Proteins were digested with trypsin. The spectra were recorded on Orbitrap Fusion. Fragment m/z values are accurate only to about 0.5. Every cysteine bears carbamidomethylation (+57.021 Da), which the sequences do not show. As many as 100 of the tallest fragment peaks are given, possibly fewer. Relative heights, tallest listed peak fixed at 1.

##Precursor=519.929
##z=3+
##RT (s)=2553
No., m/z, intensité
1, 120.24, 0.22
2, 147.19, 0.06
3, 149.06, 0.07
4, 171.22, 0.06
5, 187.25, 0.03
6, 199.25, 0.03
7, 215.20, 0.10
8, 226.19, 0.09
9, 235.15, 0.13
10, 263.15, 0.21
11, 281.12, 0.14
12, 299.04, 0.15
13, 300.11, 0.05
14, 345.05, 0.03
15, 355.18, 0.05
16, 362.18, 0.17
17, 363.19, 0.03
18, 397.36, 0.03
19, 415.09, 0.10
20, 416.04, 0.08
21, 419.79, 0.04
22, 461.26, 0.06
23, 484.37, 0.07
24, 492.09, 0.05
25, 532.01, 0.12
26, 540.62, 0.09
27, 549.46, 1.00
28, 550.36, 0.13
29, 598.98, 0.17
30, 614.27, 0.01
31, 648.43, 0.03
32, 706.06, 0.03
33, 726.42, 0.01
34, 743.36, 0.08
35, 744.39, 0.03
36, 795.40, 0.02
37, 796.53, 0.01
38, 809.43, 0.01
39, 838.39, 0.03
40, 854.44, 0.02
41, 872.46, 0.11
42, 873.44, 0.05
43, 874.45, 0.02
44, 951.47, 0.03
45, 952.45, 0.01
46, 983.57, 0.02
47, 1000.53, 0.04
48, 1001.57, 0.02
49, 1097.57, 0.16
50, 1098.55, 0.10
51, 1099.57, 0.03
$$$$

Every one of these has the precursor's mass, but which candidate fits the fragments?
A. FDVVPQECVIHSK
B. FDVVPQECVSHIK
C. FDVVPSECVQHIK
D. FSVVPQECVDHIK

B, that is, FDVVPQECVSHIK. The counts of b and y ions that match are 13 for A, 15 for B, 12 for C and 5 for D.

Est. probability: 99%
Peak annotations: y1 (147.19) | y3 2+ (199.25) | a2 (235.15) | b2 (263.15) | b3 (362.18) | y3 (397.36) | b4 (461.26) | y4 (484.37) | y9 2+ (549.46) | y10 2+ (598.98) | y11 2+ (648.43) | y12 2+ (706.06) | y6 (743.36) | y6 isotope (744.39) | y7 (872.46) | y7 isotope (873.44) | y8-NH3 (983.57) | y8 (1000.53) | y8 isotope (1001.57) | y9 (1097.57) | y9 isotope (1098.55)